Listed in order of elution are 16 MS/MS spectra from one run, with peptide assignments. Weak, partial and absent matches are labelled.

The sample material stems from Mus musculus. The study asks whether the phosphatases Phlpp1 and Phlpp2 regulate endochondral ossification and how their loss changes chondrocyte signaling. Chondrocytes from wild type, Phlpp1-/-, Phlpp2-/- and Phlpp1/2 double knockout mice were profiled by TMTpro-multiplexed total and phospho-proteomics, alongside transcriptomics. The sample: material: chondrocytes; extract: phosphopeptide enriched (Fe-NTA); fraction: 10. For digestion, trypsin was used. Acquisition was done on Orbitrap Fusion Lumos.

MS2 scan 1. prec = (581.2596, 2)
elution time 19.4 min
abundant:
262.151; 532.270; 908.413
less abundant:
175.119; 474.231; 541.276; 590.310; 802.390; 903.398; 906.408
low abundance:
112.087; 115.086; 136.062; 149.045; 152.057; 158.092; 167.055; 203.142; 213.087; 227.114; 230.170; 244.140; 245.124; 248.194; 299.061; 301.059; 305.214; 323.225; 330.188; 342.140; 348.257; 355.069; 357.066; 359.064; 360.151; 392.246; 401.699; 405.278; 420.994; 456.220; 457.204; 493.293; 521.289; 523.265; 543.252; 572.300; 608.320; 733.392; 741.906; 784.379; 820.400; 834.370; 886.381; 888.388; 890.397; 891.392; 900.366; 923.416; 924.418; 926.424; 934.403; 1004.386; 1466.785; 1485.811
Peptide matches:
  (tmtpro)-SES(ph)PDSR, 90%
What each peak is: [(175.119, "y(1)"), (262.151, "y(2)"), (474.231, "y(4)"), (392.246, "b(1)"), (521.289, "b(2)"), (900.366, "b(5)"), (158.092, "y(1)-17"), (244.140, "y(2)-18"), (245.124, "y(2)-17"), (360.151, "y(3)-17"), (456.220, "y(4)-18"), (457.204, "y(4)-17"), (543.252, "y(5)-98"), (590.310, "b(3)-98"), (802.390, "b(5)-98"), (493.293, "a(2)"), (532.270, "prec-98^2"), (213.087, "PD internal"), (112.087, "imm(R-17)"), (305.214, "cleaved tag")]

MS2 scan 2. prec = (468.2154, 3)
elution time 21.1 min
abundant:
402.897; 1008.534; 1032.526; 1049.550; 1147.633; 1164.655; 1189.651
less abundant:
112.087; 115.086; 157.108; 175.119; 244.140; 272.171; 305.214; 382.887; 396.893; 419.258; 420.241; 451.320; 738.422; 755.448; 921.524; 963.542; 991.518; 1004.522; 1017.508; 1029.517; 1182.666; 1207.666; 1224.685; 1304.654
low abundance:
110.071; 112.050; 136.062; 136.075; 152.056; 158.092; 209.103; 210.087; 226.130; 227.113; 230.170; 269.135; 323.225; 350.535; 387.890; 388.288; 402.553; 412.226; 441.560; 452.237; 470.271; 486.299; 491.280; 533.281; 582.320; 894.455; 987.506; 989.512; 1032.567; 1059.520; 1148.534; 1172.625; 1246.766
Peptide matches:
  (tmtpro)-GGYRS(ph)RS(ph)R, 80%
  another sequence or form, 20%
What each peak is: [(175.119, "y(1)"), (419.258, "b(2)"), (582.320, "b(3)"), (738.422, "b(4)"), (157.108, "y(1)-18"), (158.092, "y(1)-17"), (244.140, "y(2)-98"), (963.542, "b(6)-98"), (112.087, "imm(R-17)"), (136.075, "imm(Y)"), (305.214, "cleaved tag")]

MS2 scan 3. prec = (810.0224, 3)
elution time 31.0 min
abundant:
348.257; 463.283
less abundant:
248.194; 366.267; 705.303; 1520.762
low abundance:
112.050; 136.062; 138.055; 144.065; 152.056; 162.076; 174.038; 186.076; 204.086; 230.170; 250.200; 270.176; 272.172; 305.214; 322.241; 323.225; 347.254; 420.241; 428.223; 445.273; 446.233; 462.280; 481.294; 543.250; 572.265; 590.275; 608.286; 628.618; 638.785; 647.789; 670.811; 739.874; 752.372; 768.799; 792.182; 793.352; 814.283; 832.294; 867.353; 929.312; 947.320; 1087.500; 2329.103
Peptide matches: no confident match

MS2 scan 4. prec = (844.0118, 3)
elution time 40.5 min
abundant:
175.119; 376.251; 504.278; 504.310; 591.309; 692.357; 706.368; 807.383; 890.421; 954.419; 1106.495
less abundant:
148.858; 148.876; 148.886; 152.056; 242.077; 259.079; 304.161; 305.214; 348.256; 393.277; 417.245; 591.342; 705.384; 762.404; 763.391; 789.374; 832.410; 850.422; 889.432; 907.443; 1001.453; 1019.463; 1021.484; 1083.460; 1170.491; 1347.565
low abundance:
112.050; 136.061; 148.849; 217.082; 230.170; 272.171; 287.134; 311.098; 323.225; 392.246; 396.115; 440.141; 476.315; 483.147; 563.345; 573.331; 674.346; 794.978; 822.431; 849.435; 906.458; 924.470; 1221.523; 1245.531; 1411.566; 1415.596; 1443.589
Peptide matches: no reliable match

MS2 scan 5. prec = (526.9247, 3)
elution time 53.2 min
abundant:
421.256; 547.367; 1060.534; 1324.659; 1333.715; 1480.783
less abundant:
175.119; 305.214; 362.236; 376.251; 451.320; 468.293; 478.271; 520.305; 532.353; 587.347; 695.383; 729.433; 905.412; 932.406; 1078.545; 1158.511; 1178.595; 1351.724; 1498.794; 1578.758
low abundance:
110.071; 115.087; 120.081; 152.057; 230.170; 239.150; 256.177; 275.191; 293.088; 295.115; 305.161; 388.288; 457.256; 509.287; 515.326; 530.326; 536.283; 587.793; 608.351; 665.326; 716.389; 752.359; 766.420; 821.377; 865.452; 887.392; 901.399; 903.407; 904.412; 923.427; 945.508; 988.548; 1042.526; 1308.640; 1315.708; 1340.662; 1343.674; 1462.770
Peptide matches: unknown

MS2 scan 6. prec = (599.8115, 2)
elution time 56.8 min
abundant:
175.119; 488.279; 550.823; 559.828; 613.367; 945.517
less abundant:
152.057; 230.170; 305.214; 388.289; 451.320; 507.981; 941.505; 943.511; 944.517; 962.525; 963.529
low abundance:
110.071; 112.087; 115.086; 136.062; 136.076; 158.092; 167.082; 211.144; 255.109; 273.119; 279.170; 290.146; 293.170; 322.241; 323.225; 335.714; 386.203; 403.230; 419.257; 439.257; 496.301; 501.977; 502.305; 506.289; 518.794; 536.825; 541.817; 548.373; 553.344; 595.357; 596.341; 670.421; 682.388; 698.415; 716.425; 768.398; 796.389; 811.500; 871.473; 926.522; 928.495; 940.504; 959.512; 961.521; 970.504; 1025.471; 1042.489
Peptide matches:
  (tmtpro)-NS(ph)PLLDR, 90%
What each peak is: [(175.119, "y(1)"), (290.146, "y(2)"), (403.230, "y(3)"), (613.367, "y(5)"), (419.257, "b(1)"), (796.389, "b(4)"), (158.092, "y(1)-17"), (273.119, "y(2)-17"), (386.203, "y(3)-17"), (595.357, "y(5)-18"), (596.341, "y(5)-17"), (682.388, "y(6)-98"), (488.279, "b(2)-98"), (698.415, "b(4)-98"), (811.500, "b(5)-98"), (926.522, "b(6)-98"), (768.398, "a(4)"), (550.823, "prec-98^2"), (211.144, "PL internal"), (439.257, "PLLD internal"), (112.087, "imm(R-17)"), (305.214, "cleaved tag")]

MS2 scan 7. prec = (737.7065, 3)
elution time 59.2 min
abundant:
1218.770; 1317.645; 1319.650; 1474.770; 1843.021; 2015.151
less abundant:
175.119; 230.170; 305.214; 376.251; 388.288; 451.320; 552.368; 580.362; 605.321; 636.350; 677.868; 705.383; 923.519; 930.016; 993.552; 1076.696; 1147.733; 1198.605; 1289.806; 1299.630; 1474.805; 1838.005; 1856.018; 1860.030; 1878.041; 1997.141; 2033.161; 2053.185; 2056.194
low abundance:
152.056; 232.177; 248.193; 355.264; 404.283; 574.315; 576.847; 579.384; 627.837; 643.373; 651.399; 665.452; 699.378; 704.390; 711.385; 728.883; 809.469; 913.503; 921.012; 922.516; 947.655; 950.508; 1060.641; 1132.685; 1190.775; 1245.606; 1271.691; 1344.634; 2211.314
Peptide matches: no peptide assigned

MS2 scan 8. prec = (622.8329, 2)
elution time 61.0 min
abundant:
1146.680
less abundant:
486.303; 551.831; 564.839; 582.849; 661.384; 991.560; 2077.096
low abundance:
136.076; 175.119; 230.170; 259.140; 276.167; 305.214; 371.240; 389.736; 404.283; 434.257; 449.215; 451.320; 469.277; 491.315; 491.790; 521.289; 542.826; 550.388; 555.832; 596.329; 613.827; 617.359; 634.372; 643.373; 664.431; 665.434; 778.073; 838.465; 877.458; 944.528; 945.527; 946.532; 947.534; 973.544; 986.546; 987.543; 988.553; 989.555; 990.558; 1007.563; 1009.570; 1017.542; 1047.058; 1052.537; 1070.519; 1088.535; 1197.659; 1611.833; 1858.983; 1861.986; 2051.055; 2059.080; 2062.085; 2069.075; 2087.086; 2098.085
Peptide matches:
  (tmtpro)-VSTS(ph)PLTR, 70%
  (tmtpro)-VST(ph)SPLTR, 10%
  another sequence or form, 20%
What each peak is for the leading candidate: [(175.119, "y(1)"), (276.167, "y(2)"), (486.303, "y(4)"), (404.283, "b(1)"), (491.315, "b(2)"), (259.140, "y(2)-17"), (371.240, "y(3)-18"), (469.277, "y(4)-17"), (661.384, "b(4)-98"), (1052.537, "b(7)-18"), (613.827, "prec-18^2"), (305.214, "cleaved tag")]

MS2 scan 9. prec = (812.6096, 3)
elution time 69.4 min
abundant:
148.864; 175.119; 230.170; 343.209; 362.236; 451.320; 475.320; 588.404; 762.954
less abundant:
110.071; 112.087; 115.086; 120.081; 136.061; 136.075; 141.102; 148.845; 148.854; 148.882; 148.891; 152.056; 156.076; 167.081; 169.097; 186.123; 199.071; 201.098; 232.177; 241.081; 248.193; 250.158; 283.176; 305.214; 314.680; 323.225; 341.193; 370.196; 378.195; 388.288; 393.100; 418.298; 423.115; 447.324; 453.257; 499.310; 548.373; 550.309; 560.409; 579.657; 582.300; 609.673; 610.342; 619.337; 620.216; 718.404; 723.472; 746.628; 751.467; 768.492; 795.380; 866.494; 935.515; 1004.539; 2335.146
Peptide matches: no peptide assigned

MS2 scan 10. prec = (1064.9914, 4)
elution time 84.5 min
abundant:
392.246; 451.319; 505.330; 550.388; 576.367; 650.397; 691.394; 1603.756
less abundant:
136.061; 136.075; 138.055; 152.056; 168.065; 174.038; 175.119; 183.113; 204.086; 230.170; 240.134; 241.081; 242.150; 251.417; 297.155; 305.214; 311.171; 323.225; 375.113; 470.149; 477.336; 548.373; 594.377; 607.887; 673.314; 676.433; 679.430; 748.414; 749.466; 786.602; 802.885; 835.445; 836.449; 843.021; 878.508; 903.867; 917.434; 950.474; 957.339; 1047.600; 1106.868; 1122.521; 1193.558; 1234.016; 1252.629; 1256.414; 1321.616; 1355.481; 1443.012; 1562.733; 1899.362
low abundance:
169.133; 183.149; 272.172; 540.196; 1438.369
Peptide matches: no peptide assigned

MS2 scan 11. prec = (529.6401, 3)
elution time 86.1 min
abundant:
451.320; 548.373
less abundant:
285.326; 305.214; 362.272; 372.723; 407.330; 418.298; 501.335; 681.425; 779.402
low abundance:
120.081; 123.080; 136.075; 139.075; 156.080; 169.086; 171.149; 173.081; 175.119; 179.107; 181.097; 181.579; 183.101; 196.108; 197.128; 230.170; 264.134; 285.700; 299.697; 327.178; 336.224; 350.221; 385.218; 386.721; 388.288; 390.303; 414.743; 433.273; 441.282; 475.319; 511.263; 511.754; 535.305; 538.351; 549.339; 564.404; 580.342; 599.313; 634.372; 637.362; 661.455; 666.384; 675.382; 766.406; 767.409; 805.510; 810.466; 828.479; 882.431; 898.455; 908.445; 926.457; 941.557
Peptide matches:
  (tmtpro)-IT(ph)PTELPK(tmtpro), 85%
  another sequence or form, 15%
What each peak is: [(451.320, "y(1)"), (548.373, "y(2)"), (661.455, "y(3)"), (418.298, "b(1)"), (599.313, "b(2)"), (926.457, "b(5)"), (501.335, "b(2)-98"), (779.402, "b(4)-18"), (828.479, "b(5)-98"), (908.445, "b(5)-18"), (941.557, "b(6)-98"), (390.303, "a(1)"), (898.455, "a(5)"), (305.214, "cleaved tag")]

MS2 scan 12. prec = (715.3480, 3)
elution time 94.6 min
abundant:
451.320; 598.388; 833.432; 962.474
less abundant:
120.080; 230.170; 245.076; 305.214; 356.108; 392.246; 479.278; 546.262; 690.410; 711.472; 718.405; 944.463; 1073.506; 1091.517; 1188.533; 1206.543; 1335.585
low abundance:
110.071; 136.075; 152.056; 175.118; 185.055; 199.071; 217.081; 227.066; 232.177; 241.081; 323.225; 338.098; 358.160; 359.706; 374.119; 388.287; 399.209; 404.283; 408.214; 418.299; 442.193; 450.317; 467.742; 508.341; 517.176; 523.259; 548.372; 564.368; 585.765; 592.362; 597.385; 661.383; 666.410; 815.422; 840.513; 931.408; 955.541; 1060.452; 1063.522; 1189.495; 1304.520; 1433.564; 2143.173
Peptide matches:
  (tmtpro)-AEHHQDS(ph)EDLFK(tmtpro), 45%
  another sequence or form, 55%
What each peak is: [(451.320, "y(1)"), (598.388, "y(2)"), (711.472, "y(3)"), (955.541, "y(5)"), (1189.495, "b(7)"), (1433.564, "b(9)"), (1091.517, "b(7)-98"), (546.262, "b(7)-98^2"), (1335.585, "b(9)-98"), (358.160, "EDL internal"), (110.071, "imm(H)"), (120.080, "imm(F)"), (305.214, "cleaved tag")]

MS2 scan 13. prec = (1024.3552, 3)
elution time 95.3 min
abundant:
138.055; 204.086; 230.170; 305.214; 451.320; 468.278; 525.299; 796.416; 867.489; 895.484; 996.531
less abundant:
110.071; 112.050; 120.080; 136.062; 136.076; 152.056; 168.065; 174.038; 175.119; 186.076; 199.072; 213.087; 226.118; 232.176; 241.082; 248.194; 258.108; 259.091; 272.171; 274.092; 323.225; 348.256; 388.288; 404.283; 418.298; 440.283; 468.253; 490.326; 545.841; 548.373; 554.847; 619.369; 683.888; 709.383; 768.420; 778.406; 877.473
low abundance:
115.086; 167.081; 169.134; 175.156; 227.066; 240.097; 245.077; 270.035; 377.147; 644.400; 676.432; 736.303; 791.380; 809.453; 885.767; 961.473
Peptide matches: unidentified

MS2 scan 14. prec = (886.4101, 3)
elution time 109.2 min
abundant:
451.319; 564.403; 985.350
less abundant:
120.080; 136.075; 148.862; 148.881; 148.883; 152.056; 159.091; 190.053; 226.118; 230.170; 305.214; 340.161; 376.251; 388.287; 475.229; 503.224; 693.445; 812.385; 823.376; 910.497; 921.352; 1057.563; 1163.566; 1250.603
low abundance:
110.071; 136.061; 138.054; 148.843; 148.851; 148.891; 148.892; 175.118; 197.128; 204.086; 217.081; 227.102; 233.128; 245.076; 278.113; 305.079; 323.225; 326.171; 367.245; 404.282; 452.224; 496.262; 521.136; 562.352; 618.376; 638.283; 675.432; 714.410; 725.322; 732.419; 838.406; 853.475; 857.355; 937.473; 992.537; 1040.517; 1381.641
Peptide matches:
  (tmtpro)-SVTGT(ph)PYWMSPEVISGEGYGR, 40%
  (tmtpro)-SVT(ph)GTPYWMSPEVISGEGYGR, 35%
  (tmtpro)-S(ph)VTGTPYWMSPEVISGEGYGR, 20%
What each peak is for the leading candidate: [(175.118, "y(1)"), (452.224, "y(4)"), (638.283, "y(6)"), (725.322, "y(7)"), (838.406, "y(8)"), (937.473, "y(9)"), (1163.566, "y(11)"), (1250.603, "y(12)"), (1381.641, "y(13)"), (732.419, "b(5)-98"), (812.385, "b(5)-18"), (992.537, "b(7)-98"), (136.075, "imm(Y)"), (159.091, "imm(W)"), (305.214, "cleaved tag")]

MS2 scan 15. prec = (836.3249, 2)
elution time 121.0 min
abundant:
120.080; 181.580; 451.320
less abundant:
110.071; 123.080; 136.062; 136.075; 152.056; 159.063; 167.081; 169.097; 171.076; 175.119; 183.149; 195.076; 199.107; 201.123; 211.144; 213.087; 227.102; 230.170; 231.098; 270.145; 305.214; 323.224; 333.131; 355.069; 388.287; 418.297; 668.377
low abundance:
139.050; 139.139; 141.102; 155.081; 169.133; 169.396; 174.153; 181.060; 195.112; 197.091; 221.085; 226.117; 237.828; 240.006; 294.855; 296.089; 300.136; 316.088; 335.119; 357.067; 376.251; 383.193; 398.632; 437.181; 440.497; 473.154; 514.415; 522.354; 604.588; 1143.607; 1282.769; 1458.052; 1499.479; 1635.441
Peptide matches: no peptide assigned

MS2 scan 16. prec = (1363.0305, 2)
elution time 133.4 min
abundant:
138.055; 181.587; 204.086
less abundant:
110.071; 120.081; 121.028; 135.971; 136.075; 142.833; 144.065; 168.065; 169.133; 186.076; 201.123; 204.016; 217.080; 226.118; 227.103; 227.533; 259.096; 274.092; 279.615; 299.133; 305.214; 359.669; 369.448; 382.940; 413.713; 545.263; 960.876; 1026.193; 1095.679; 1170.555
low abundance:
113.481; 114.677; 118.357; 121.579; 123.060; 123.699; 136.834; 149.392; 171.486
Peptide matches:
  (ac)-AQGAMRFC(cam)S(ph)EGDC(cam)AIS(ph)PPRC(cam)PR, 60%
  another sequence or form, 40%
What each peak is: [(299.133, "b(3)"), (120.081, "imm(F)")]